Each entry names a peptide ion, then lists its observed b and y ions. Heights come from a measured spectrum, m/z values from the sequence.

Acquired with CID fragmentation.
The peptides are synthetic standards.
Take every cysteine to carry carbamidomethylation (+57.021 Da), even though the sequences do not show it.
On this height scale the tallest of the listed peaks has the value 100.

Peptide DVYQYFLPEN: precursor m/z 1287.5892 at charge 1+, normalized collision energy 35
472.240=2.0 [y4]
619.309=2.0 [y5]
669.288=3.0 [b5]
782.372=2.0 [y6]
816.356=11.0 [b6]
910.430=2.0 [y7]
929.440=100.0 [b7]
1026.493=1.0 [b8]
1073.494=1.0 [y8]
1155.536=5.0 [b9]

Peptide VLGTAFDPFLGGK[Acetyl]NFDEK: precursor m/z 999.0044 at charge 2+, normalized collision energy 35
371.229=4.0 [b4]
391.182=10.0 [y3]
442.266=7.0 [b5]
525.267=3.0 [y9 2+]
538.251=8.0 [y4]
589.334=10.0 [b6]
598.801=9.0 [y10 2+]
647.327=8.0 [y11 2+]
652.294=24.0 [y5]
673.361=4.0 [b13 2+]
704.361=31.0 [b7]
730.383=3.0 [b14 2+]
778.375=6.0 [y13 2+]
801.414=6.0 [b8]
803.917=4.0 [b15 2+]
822.399=15.0 [y6]
861.430=6.0 [b16 2+]
864.417=72.0 [y15 2+]
879.421=30.0 [y7]
892.928=30.0 [y16 2+]
925.952=12.0 [b17 2+]
936.442=79.0 [y8]
948.483=21.0 [b9]
949.470=29.0 [y17 2+]
1049.526=18.0 [y9]
1061.567=20.0 [b10]
1118.588=8.0 [b11]
1175.609=3.0 [b12]
1196.595=14.0 [y10]
1293.647=100.0 [y11]
1345.715=21.0 [b13]
1408.674=40.0 [y12]
1459.758=5.0 [b14]
1555.743=17.0 [y13]
1606.826=7.0 [b15]
1626.780=4.0 [y14]
1721.853=12.0 [b16]
1727.828=1.0 [y15]
1850.896=7.0 [b17]

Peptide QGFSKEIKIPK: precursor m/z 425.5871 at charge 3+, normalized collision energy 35
299.718=8.0 [y5 2+]
364.239=1.0 [y6 2+]
420.188=100.0 [b4]
564.824=4.0 [b10 2+]
573.848=2.0 [y10 2+]

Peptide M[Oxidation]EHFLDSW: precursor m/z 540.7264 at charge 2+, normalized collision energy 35
205.097=52.2 [y1]
292.129=41.3 [y2]
402.687=2.2 [y6 2+]
407.156=13.0 [y3]
414.144=4.3 [b3]
438.681=10.9 [b7 2+]
520.240=6.5 [y4]
561.213=6.5 [b4]
667.309=4.3 [y5]
674.297=37.0 [b5]
789.324=58.7 [b6]
804.367=2.2 [y6]
876.356=100.0 [b7]

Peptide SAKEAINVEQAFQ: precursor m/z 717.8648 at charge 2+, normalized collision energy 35
287.171=2.0 [b3]
294.145=36.0 [y2]
365.182=13.0 [y3]
416.214=11.0 [b4]
471.748=3.0 [b9 2+]
487.251=23.0 [b5]
493.241=24.0 [y4]
535.777=3.0 [b10 2+]
571.296=24.0 [b11 2+]
600.335=100.0 [b6]
622.283=75.0 [y5]
638.830=17.0 [y11 2+]
644.830=44.0 [b12 2+]
674.349=3.0 [y12 2+]
813.446=93.0 [b8]
835.394=80.0 [y7]
942.489=37.0 [b9]
948.479=25.0 [y8]
1019.516=8.0 [y9]
1070.548=32.0 [b10]
1141.585=70.0 [b11]
1148.558=7.0 [y10]
1288.653=77.0 [b12]